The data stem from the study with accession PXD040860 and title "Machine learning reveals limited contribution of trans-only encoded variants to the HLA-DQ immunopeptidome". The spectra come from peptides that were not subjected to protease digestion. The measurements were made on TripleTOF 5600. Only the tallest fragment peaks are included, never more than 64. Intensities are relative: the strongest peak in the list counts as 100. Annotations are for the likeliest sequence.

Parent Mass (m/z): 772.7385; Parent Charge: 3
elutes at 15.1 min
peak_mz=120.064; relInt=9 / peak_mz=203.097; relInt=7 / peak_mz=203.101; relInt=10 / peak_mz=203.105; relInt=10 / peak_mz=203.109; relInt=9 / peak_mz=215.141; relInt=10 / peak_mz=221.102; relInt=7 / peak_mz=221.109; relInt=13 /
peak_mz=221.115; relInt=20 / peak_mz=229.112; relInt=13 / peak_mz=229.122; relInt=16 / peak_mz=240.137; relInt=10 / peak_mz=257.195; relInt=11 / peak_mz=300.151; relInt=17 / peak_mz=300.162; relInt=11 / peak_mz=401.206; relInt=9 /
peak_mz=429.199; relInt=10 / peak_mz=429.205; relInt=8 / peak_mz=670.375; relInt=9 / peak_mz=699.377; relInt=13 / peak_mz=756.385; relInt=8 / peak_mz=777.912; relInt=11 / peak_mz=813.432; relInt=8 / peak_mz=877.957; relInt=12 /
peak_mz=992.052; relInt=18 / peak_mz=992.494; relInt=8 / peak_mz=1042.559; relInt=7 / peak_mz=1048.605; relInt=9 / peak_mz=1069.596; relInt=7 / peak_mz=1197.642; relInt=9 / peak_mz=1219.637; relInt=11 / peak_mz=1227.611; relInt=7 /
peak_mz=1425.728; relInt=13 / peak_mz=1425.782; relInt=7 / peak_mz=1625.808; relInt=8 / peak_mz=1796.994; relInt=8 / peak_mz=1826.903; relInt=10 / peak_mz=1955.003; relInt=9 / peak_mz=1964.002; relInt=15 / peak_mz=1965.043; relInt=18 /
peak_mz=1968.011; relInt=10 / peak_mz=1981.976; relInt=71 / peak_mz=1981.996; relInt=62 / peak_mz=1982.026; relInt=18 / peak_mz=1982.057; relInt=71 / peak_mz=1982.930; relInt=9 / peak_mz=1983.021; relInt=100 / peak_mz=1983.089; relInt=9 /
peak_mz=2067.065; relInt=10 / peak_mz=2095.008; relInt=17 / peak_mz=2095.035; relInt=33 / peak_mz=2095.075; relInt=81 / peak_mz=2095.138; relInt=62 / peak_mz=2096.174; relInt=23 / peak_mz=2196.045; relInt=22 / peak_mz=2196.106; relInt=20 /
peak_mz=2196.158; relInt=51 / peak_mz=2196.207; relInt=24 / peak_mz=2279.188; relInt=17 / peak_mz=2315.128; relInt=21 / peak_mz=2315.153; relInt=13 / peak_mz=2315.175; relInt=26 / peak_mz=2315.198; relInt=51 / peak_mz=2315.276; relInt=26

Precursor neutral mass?
2315.194 Da, calculated as (m/z − 1.00728) × 3.

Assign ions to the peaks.
120.064 [y1]; 203.101 [y2-H2O]; 221.115 [y2]; 229.122 [b2]; 300.151 [b3]; 401.206 [a4]; 429.199 [b4]; 756.385 [b7]; 777.912 [b14²⁺]; 1197.642 [b11]; 1425.782 [b13]; 1955.003 [a18]; 1983.021 [b18]

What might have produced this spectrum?
- LDAEKAQGQKKVEELEGEITT, probability 0.99